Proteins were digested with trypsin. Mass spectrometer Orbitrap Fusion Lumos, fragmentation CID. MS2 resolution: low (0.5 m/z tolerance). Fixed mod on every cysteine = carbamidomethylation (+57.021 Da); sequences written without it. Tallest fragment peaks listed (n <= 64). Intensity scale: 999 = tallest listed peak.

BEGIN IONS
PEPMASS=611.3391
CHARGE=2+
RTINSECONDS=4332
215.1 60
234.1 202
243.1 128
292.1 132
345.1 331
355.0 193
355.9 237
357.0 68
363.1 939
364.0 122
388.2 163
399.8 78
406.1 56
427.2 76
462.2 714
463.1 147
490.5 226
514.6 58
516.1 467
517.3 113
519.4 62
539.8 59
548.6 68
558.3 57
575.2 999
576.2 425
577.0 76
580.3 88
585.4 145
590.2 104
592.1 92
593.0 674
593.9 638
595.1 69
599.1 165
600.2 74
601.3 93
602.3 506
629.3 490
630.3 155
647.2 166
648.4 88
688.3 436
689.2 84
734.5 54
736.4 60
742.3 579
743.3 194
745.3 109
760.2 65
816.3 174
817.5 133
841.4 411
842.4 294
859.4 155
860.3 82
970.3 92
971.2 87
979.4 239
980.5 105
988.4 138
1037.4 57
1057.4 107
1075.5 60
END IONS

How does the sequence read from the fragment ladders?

The precursor m/z of 611.3391 at charge 2+ translates to a neutral mass of 1220.664 Da.

For the y series, read from the C-terminus and start from water plus a proton (19.018):
y2 234.1: +215.1 = a gap that fits K/Q + S, or N + T (order open)
y3 363.1: +129.0 = E
y4 462.2: +99.1 = V
y5 575.2: +113.0 = L/I
y6 688.3: +113.1 = L/I
y7 816.3: +128.0 = K/Q
y8 979.4: +163.1 = Y
From the final y ion to the full peptide (MH+): 242.3 = a gap that fits E + L/I, or K/Q + N (order open)

The b ladder begins at 1.007 (a proton) and is read from the N-terminus:
b2 243.1: +242.1 = a gap that fits E + L/I, or K/Q + N (order open)
b3 406.1: +163.0 = Y
b5 647.2: +241.1 = a gap that fits K/Q + L/I (order open)
b6 760.2: +113.0 = L/I
b7 859.4: +99.2 = V
b8 988.4: +129.0 = E
Last b ion to whole peptide (MH+, less water): 215.3 = a gap that fits K/Q + S, or N + T (order open)

Putting the steps together: <gap 242.1>Y(K/Q)LLVE<gap 215.1>. This is not a full sequence. L = Leu or Ile.

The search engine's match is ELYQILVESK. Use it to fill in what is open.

The gap of 242.1 is EL, calculated 242.127.
The gap of 215.1 is SK, calculated 215.127.
Calculated mass 1220.665 Da; observed 1220.664 Da.

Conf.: 99%
Ion assignments: 215.1 (a2), 234.1 (y2), 243.1 (b2), 345.1 (y6 2+ or y3-H2O), 363.1 (y3), 364.0 (y3 M+1), 388.2 (b3-H2O), 399.8 (y7-H2O 2+), 406.1 (b3), 462.2 (y4), 463.1 (y4 M+1), 490.5 (y8 2+), 516.1 (b4-H2O), 517.3 (b4-H2O M+1), 558.3 (y5-NH3), 575.2 (y5), 576.2 (y5 M+1), 602.3 (precursor-H2O 2+), 629.3 (b5-H2O), 630.3 (b5-H2O M+1), 647.2 (b5), 648.4 (b5 M+1), 688.3 (y6), 689.2 (y6 M+1), 742.3 (b6-H2O), 760.2 (b6), 816.3 (y7), 841.4 (b7-H2O), 859.4 (b7), 860.3 (b7 M+1), 979.4 (y8), 980.5 (y8 M+1), 988.4 (b8), 1057.4 (b9-H2O)